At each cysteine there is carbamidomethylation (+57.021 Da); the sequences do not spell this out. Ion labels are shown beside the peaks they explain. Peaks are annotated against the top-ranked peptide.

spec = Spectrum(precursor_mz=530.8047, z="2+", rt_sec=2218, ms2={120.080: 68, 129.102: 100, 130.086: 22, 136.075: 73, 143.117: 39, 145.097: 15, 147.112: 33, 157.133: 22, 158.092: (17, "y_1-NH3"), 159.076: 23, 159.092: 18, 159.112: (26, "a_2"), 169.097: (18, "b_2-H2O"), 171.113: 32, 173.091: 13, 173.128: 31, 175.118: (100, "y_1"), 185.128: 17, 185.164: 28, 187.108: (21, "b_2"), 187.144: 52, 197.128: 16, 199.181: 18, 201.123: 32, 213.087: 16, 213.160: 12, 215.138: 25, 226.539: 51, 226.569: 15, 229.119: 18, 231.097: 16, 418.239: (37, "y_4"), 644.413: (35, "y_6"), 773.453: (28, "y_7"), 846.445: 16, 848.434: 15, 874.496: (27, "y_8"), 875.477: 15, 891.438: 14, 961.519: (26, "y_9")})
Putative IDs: {"VSTELLTAAR": 0.99}
Mass error: +2.3 ppm | Share of listed intensity explained: 28% | Bonds covered: 6 of 9 | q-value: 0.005

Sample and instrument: Recorded for this sample: material: tomb wall material. Peptides were produced with trypsin as the protease. For these measurements the instrument was Orbitrap Exploris 480 and fragmentation was done by HCD.